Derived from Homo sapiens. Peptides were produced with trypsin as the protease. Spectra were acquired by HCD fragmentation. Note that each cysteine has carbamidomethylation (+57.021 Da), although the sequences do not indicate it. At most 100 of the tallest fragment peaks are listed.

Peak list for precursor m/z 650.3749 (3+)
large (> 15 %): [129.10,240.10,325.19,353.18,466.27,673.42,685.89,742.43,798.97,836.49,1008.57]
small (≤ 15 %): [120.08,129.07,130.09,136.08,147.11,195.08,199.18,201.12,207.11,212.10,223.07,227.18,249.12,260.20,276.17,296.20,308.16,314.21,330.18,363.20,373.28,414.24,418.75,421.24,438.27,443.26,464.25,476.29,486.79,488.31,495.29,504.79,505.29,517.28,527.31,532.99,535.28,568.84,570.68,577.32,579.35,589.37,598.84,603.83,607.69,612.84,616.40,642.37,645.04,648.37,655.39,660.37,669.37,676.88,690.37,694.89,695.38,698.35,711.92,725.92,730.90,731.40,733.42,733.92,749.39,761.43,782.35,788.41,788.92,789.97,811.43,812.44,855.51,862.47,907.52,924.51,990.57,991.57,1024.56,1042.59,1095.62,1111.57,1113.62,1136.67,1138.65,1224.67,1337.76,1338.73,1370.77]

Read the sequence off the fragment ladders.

The precursor's neutral mass is 1948.103 Da, given m/z 650.3749 and charge 3+.

y ladder, starting at 19.018 for water plus a proton, read from the C-terminus:
y1 147.11: +128.09 = K
y2 260.20: +113.09 = L/I
y3 373.28: +113.08 = L/I
y4 488.31: +115.03 = D
y5 616.40: +128.09 = K
y6 673.42: +57.02 = G
y7 836.49: +163.07 = Y
y8 907.52: +71.03 = A
y9 1008.57: +101.05 = T
y10 1136.67: +128.10 = K
y12 1370.77: +234.10 = a mass that would fit A + Y, or F + S, or H + P
Delta mass, final y ion to intact peptide (MH+): 578.34 = a gap that this step does not resolve

b-ion series, N-terminus onward, starting at 1.007 (a proton):
b ion 240.10: +239.09 = a gap that this step does not resolve
b ion 353.18: +113.08 = L/I
b ion 466.27: +113.09 = L/I
b ion 579.35: +113.08 = L/I
b ion 1042.59: +463.24 = a gap that this step does not resolve
b ion 1113.62: +71.03 = A

Result: <gap 239.09>LLL<gap 234.10>KTAYGKDLLK, incomplete where a mass is shown. Read L as L or I.

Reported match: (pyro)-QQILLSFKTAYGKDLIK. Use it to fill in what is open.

(pyro)-QQ accounts for the 239.09 gap (calc. 239.091).
SF accounts for the 234.10 gap (calc. 234.100).
The peptide's calculated mass is 1948.103 Da.

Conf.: 0.99
Labelled peaks:
353.18	b3
742.43	y13^2
685.89	y12^2
798.97	y14^2
240.10	b2
325.19	a3
466.27	b4
129.10	y1-H2O
1008.57	y9
836.49	y7
673.42	y6
907.52	y8
147.11	y1
642.37	y11^2
199.18	int IL-CO
855.51	y15^2
438.27	a4
568.84	y10^2
227.18	int IL
130.09	y1-NH3
373.28	y3
733.92	y13-H2O^2 isotope
276.17	int FK
120.08	immonium F
212.10	a2
733.42	y13-H2O^2
136.08	immonium Y
579.35	b5
418.75	y7^2
789.97	y14-H2O^2
648.37	b6-H2O
788.92	b14^2
260.20	y2
464.25	int SFKT
676.88	y12-H2O^2
1136.67	y10
488.31	y4
363.20	int SFK
570.68	y15^3
532.99	y14^3
314.21	int LLS
414.24	int GKDL
1113.62	b10
504.79	y9^2
1095.62	b10-H2O
476.29	int LSFK
1042.59	b9
223.07	b2-NH3
296.20	int LLS-H2O
201.12	int LS
1370.77	y12
616.40	y5
924.51	b8-NH3